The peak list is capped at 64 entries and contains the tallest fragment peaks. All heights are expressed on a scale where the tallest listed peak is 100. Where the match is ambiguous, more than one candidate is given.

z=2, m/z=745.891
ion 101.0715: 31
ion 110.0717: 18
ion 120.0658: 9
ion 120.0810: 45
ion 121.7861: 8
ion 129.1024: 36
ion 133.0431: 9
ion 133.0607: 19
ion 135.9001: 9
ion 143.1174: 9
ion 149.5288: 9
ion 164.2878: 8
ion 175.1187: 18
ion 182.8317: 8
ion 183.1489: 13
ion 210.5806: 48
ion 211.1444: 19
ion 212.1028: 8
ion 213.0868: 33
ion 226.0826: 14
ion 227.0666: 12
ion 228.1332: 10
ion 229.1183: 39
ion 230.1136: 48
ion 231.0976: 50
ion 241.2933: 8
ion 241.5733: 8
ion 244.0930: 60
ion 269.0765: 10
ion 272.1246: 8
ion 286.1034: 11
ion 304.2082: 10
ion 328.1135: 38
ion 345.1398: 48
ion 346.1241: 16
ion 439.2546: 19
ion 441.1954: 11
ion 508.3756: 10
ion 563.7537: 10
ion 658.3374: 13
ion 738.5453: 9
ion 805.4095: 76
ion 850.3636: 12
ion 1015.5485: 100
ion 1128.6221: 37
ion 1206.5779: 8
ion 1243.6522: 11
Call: KLGTEEFPLIDQT
Chance of being right: 0.99
Molecular formula: C67H107N15O23
Share of listed intensity explained: 60%
Backbone bonds with an ion: 6 of 12
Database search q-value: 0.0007
Taxon: Homo sapiens
Termini: one end was not made by the enzyme
Identified fragments:
m/z 1015.5485: b9
m/z 805.4095: b7
m/z 244.0930: int(DQ)
m/z 231.0976: y2-17
m/z 230.1136: y2-18
m/z 345.1398: y3-18
m/z 120.0810: imm. F
m/z 229.1183: int(ID)
m/z 1128.6221: b10
m/z 101.0715: imm. Q
m/z 439.2546: int(PLID)
m/z 211.1444: int(PL)
m/z 346.1241: y3-17
m/z 183.1489: int(PL-28)
m/z 658.3374: b6
m/z 1243.6522: b11
m/z 120.0658: y1

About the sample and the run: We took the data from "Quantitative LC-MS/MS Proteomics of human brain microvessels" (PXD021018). The biological source of the sample is Homo sapiens. Brain microvessel protein solubilised with sodium deoxycholate, FASP digestion with Lys-C and trypsin, C18 desalting; 180 min reversed-phase gradient on UltiMate 3000 nanoLC coupled to Q Exactive HF, positive mode data-dependent acquisition. Sample details: material: brain microvessels; extract: tryptic peptides (FASP). Protein cleavage by trypsin. How were the spectra acquired? On Q Exactive HF, using HCD.